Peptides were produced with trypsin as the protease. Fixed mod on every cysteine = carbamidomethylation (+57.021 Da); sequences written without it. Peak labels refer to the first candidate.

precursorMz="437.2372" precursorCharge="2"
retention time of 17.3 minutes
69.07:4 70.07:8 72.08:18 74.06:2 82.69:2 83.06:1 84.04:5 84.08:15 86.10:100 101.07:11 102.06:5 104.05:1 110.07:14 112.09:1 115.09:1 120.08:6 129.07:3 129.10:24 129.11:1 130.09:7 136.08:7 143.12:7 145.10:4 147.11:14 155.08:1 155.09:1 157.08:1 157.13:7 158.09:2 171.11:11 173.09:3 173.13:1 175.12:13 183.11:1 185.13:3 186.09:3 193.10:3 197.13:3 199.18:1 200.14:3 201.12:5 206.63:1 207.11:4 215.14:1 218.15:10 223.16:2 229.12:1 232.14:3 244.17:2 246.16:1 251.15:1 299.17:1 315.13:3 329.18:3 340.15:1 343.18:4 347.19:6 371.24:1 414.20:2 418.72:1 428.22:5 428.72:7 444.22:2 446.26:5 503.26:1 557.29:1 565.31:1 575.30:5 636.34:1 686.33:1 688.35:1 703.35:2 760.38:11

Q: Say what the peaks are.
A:
immonium V: 72.08
immonium E-H2O: 84.04
immonium K-NH3: 84.08
immonium L/I: 86.10
immonium Q: 101.07
immonium E: 102.06
y(1)-H2O+: 129.10
y(1)-NH3+: 130.09
a(2)+: 143.12
y(1)+: 147.11
internal-GQ-CO: 158.09
b(2)+: 171.11
internal-GQ: 186.09
y(2)-H2O+: 200.14
y(2)-NH3+: 201.12
y(2)+: 218.15
internal-EV: 229.12
b(3)+: 299.17
internal-GQE: 315.13
y(3)-H2O+: 329.18
y(6)-H2O++: 343.18
y(3)+: 347.19
internal-GQEV: 414.20
precursor-NH3++: 428.72
y(4)+: 446.26
y(5)-H2O+: 557.29
y(5)+: 575.30
y(7)+: 760.38

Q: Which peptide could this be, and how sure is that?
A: IGQEVEAK [99%]

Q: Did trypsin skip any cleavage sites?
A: None present.

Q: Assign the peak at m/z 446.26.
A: The peak at m/z 446.26 is y(4)+: the last 4 residues (VEAK), charge 1+.